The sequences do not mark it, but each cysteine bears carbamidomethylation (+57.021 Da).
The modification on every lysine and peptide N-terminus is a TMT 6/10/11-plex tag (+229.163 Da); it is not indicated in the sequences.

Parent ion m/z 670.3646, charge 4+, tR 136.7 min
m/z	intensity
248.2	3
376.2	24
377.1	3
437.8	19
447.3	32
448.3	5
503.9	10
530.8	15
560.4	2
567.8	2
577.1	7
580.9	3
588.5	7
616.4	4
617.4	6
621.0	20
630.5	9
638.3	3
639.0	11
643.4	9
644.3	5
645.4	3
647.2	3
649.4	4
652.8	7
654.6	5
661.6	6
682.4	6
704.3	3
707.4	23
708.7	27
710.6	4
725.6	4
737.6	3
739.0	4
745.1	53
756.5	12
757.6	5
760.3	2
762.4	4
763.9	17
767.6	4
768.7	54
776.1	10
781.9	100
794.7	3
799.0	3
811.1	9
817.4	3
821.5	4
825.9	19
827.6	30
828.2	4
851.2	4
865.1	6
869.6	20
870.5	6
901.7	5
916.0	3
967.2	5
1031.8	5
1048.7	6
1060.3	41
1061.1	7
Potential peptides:
#1 TITVSQDEGVRPSTTMEGLAK	99%
PTMs: only the fixed ones
Monoisotopic mass: 2677.4362 Da
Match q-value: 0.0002
Neutral mass: 2677.429 Da
Annotated peaks:
y1	376.2
y1 13C	377.1
y2	447.3
y2 13C	448.3
y3	560.4
y4	617.4
b10^2	630.5
b11^2	708.7
y11^2	710.6
b16^2	967.2
b17^2	1031.8
b18^2	1060.3

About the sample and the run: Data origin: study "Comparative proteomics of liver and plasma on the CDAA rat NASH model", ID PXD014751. Sampled organism(s): Rattus norvegicus. Experimental condition: strain: Han Wistar (RjHan:WI); time: 12 weeks on diet; diet: CDAA and CSAA animals mixed in one TMT plex. Protease for the digest: trypsin. Spectra were recorded on Orbitrap Fusion Lumos using CID fragmentation. Low-resolution MS/MS; allow 0.5 m/z on fragment masses.